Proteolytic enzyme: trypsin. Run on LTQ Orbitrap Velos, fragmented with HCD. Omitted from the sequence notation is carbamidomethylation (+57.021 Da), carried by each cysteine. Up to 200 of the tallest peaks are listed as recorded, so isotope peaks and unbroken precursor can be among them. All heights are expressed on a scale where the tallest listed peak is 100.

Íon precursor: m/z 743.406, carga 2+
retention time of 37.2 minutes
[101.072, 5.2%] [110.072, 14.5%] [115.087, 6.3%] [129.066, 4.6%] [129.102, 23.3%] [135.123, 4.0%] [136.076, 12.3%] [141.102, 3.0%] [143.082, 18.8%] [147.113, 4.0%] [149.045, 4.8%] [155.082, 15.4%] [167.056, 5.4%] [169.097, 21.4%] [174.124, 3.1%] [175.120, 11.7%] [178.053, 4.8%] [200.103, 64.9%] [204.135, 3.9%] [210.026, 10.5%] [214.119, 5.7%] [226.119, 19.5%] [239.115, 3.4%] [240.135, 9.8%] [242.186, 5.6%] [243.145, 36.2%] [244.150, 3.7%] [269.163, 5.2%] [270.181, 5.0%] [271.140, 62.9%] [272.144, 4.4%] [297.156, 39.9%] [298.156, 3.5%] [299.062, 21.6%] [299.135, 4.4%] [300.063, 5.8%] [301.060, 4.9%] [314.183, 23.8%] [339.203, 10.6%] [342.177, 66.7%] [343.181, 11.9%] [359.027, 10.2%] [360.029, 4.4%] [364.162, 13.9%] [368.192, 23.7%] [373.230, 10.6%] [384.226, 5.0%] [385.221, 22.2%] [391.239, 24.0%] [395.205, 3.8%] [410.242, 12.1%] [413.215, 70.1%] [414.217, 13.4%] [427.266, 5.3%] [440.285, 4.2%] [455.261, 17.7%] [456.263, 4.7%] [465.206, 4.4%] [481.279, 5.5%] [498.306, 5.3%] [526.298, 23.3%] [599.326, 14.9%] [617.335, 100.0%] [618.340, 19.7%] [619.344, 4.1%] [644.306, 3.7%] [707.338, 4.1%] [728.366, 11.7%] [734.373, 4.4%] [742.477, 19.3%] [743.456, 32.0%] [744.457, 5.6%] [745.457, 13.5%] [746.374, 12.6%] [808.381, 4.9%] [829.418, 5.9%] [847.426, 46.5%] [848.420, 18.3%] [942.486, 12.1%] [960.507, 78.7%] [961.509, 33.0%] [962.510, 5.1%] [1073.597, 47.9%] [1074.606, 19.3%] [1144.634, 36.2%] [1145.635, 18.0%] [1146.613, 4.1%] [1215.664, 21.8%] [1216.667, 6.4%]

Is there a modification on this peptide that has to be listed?
Yes, namely a heavy SILAC label on K15.

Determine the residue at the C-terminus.
K (lysine).

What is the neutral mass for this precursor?
With 1.00728 as the proton mass, (m/z − 1.00728) × 2 = 1484.797 Da.

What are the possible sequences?
AAGAAAIITEPEHTK[Label:13C(6)]
Estimated probability: 99%
Runners-up: none found

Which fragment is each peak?
391.24	y3 +HTK[Label:13C(6)]
617.34	y5 +PE
746.37	y6 +E
847.43	y7 +T
960.51	y8 +I
1073.60	y9 +I
1144.63	y10 +A
1215.66	y11 +A
143.08	b2 +AA
200.10	b3 +G
271.14	b4 +A
342.18	b5 +A
413.22	b6 +A
526.30	b7 +I
135.12	y1-18
373.23	y3-18
599.33	y5-18
728.37	y6-18
829.42	y7-18
395.21	b6-18
115.09	a2
243.15	a4
314.18	a5
385.22	a6
498.31	a7
101.07	AG-28 internal
129.07	AG internal
214.12	AAA internal
239.12	HT internal
364.16	PEH internal
465.21	PEHT internal
110.07	immonium H
244.15	a4 13C
272.14	b4 13C
343.18	b5 13C
414.22	b6 13C
618.34	y5 13C
619.34	y5 13C2
961.51	y8 13C
962.51	y8 13C2
1074.61	y9 13C
1145.64	y10 13C
1216.67	y11 13C

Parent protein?
Protein RCC2 (Rcc2, Q8BK67), residues 76 to 90.

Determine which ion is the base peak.
It is y5 at m/z 617.335: the last 5 residues (PEHTK), charge 1+.